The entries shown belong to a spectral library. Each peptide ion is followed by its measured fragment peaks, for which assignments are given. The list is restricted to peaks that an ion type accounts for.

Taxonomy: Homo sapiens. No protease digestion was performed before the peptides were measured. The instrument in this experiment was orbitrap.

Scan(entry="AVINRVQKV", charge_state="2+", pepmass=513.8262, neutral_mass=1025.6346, moz=[72.0815, 84.0815, 86.0972, 118.0864, 143.1184, 171.1132, 228.1352, 229.1555, 246.1820, 356.2303, 357.2140, 384.2380, 420.2587, 428.7719, 478.3085, 483.3019, 504.8264, 505.3129, 554.3429, 625.4189, 629.4142, 653.4124, 726.4320, 743.4513, 753.4703, 781.4673, 839.5124, 856.5372], abundance=[34, 39, 37, 3, 100, 39, 3, 5, 21, 4, 4, 4, 5, 28, 10, 3, 10, 16, 13, 6, 5, 9, 6, 34, 9, 23, 5, 48], assignment=["immonium V", "immonium K-NH3", "immonium L/I", "y1", "a2", "b2", "internal IN", "y2-NH3", "y2", "y3-H2O", "y3-NH3", "internal INR", "y7-NH3²⁺", "y7²⁺", "y8²⁺", "internal VINR", "parent-H2O²⁺", "parent-NH3²⁺", "b5", "a6", "y5", "b6", "y6-NH3", "y6", "a7", "b7", "y7-NH3", "y7"])
Certainty: 0.99

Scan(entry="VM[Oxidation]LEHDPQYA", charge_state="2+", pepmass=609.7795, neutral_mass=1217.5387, moz=[86.0972, 90.0557, 101.0716, 110.0721, 136.0760, 183.1133, 198.1246, 226.1190, 247.1117, 253.0931, 253.1196, 341.1461, 360.1985, 371.1665, 461.2011, 478.2147, 483.7227, 489.2396, 495.2184, 562.3040, 598.3079, 626.2994, 677.3283, 723.3129, 741.3252, 838.3713, 902.4404, 938.4409, 955.4190, 966.4366, 972.4488], abundance=[3, 3, 7, 6, 100, 3, 3, 13, 20, 8, 26, 3, 2, 13, 7, 8, 9, 3, 18, 3, 3, 4, 17, 3, 41, 16, 15, 5, 3, 36, 4], assignment=["immonium L/I", "y1", "immonium Q", "immonium H", "immonium Y", "b2-CH4SO", "internal PQ-CO", "internal PQ", "b2", "internal HD", "y2", "internal DPQ", "b3", "b6²⁺", "y4-NH3", "y8-NH3²⁺", "b8²⁺", "b4", "internal LEHD", "b5-CH4SO", "a5", "b5", "b6-CH4SO", "b6-H2O", "b6", "b7", "b8-CH4SO", "a8", "y8-NH3", "b8", "y8"])
Certainty: 0.99

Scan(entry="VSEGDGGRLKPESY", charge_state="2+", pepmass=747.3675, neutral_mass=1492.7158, moz=[136.0764, 159.1136, 169.0975, 182.0821, 187.1080, 199.0719, 199.1090, 217.0827, 227.1034, 269.1149, 298.1412, 314.1351, 316.1514, 477.1995, 495.2095, 503.7704, 548.7889, 589.7964, 613.3140, 645.3168, 654.3146, 656.8293, 688.8337, 697.8343, 758.3436, 871.4151, 981.5133, 999.5228, 1006.5338, 1121.5542, 1178.5846, 1225.6117, 1307.6099, 1394.6680], abundance=[5, 18, 10, 5, 22, 5, 10, 8, 30, 9, 10, 12, 12, 8, 53, 18, 7, 16, 10, 5, 20, 9, 6, 43, 6, 5, 5, 100, 27, 11, 33, 7, 17, 17], assignment=["immonium Y", "a2", "b2-H2O", "y1", "b2", "internal SE-H2O", "internal PE-CO", "internal SE", "internal PE", "y2", "b3-H2O", "internal PES", "b3", "y4-H2O", "y4", "y9²⁺", "b11²⁺", "y11²⁺", "b12²⁺", "y12-H2O²⁺", "y12²⁺", "b13²⁺", "y13-H2O²⁺", "y13²⁺", "b8", "b9", "b10-H2O", "b10", "y9", "y10", "y11", "b12", "y12", "y13"])
Certainty: 0.99